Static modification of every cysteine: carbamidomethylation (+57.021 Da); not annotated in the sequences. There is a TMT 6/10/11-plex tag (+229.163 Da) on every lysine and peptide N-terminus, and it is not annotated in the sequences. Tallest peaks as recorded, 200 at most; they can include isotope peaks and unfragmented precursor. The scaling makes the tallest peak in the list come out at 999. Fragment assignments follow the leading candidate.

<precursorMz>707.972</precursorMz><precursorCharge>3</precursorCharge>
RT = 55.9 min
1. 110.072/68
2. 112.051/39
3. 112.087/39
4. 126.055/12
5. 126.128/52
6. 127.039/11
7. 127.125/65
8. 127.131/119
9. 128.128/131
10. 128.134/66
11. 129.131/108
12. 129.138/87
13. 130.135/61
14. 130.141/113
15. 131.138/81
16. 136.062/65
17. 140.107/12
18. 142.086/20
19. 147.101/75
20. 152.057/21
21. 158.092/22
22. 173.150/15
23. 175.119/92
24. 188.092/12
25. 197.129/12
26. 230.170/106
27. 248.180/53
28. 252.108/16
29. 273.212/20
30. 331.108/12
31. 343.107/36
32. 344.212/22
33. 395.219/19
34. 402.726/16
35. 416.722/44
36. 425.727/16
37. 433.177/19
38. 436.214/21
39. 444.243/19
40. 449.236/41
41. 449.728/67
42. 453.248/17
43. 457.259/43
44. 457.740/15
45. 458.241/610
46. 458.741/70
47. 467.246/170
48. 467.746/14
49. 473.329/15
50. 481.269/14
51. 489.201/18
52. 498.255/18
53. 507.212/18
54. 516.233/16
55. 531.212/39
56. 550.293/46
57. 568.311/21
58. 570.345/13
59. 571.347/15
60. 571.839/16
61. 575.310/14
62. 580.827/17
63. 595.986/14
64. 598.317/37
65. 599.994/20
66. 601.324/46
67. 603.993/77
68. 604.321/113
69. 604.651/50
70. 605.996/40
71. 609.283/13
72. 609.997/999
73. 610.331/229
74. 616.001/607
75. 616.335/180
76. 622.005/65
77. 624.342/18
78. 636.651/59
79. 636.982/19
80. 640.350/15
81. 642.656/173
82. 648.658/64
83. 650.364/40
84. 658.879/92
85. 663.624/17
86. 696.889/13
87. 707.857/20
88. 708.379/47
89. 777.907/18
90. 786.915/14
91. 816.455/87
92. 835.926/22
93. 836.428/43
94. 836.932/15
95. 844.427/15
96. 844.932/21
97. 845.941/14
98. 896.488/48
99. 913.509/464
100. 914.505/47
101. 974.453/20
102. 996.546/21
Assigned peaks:
- y1, 175.119
- y4, 436.214
- y8, 816.455
- y9, 913.509
- y9^2, 457.259
- b1, 344.212
- b2, 481.269
- y1-NH3, 158.092
- y9-NH3, 896.488
- y10-H3PO4, 996.546
- b3-H3PO4, 550.293
- imm. H, 110.072
- imm. R-NH3, 112.087
- tag ion, 230.170
- reporter ion, 126.128
- reporter ion, 127.125
- reporter ion, 127.131
- reporter ion, 128.128
- reporter ion, 128.134
- reporter ion, 129.131
- reporter ion, 129.138
- reporter ion, 130.135
- reporter ion, 130.141
- reporter ion, 131.138
- y9 M+1, 914.505
Top candidate: NHS(+79.97)GS(+79.97)RT(+79.97)PPVALSSSR
Est. probability: 95%
Could also be: none
Chemical formula: C75[13C]4H136N26[15N]O35P3 | Theoretical neutral mass: 2120.9010 Da | Share of listed intensity explained: 29% | Backbone bonds with an ion: 6 of 15 | Observed mass: 2120.894 Da | Residues whose order the peaks leave open: S3-T7, P9-L12

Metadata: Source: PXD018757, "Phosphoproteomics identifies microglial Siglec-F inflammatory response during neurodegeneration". The sample was sourced from Mus musculus. The sample: method: TMT labelled, phosphopeptide enrichment, LC-MS/MS. Peptides were generated by digestion with trypsin. Fragmentation type: HCD.